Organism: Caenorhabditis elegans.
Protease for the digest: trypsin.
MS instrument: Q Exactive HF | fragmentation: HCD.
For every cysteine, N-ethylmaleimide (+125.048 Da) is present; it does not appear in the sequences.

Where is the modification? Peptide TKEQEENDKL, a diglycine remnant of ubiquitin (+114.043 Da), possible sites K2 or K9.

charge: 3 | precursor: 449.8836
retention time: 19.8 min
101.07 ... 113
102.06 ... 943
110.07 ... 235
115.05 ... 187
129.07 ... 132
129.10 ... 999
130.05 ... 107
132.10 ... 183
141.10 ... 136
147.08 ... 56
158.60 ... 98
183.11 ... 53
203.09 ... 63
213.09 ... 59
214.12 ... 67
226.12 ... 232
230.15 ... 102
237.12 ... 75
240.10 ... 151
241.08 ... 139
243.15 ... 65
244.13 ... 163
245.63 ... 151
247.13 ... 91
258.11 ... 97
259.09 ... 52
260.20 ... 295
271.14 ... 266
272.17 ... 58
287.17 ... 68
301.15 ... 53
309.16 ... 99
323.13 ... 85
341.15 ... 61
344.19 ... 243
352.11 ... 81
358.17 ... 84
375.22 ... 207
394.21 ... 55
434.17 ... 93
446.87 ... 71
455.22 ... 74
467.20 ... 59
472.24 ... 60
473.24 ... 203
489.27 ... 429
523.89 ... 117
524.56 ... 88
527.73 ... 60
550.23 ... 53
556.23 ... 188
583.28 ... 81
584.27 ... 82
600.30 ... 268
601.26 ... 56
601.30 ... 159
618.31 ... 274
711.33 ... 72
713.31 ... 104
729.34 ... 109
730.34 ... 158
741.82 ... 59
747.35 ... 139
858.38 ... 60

Localization to K2 is in line with y2 at 260.20, b2 at 344.19 and y5 at 618.31; localization to K9 is not. It is on K2, making the peptide TK[+114.0429]EQEENDKL.

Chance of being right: 95%
Ion assignments: 101.07 [imm Q], 102.06 [imm E], 132.10 [y1], 237.12 [b3++], 260.20 [y2], 301.15 [b4++], 344.19 [b2], 358.17 [NDK internal], 375.22 [y3], 455.22 [b3-H2O], 472.24 [y4-NH3], 473.24 [b3], 489.27 [y4], 583.28 [b4-H2O], 584.27 [b4-NH3], 600.30 [y5-H2O], 601.30 [b4], 618.31 [y5], 713.31 [b5-NH3], 729.34 [y6-H2O], 730.34 [b5], 747.35 [y6], 858.38 [y7-NH3]